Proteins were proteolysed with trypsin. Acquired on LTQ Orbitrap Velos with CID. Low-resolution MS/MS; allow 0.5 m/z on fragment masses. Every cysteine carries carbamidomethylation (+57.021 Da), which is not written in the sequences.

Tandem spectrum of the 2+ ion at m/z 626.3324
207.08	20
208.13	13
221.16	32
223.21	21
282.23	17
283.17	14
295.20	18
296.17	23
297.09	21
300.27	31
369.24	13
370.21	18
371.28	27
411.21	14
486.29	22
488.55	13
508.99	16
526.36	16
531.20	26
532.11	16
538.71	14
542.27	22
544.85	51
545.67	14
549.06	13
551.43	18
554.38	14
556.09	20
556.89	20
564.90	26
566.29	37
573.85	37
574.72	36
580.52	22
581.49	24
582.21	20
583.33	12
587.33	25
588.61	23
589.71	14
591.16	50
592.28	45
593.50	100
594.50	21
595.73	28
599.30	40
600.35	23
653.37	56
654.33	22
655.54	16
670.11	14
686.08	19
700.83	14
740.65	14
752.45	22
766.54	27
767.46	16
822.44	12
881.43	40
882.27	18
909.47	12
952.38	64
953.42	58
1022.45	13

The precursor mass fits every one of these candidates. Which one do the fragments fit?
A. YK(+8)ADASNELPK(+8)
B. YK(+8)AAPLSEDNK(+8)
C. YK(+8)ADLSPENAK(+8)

C

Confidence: secure
Annotated peaks: 282.23 [b2-H2O], 300.27 [b2], 371.28 [b3], 486.29 [b4], 544.85 [y10^2], 566.29 [y5], 599.30 [b5], 653.37 [y6], 654.33 [y6 M+1], 881.43 [y8], 882.27 [y8 M+1], 952.38 [y9]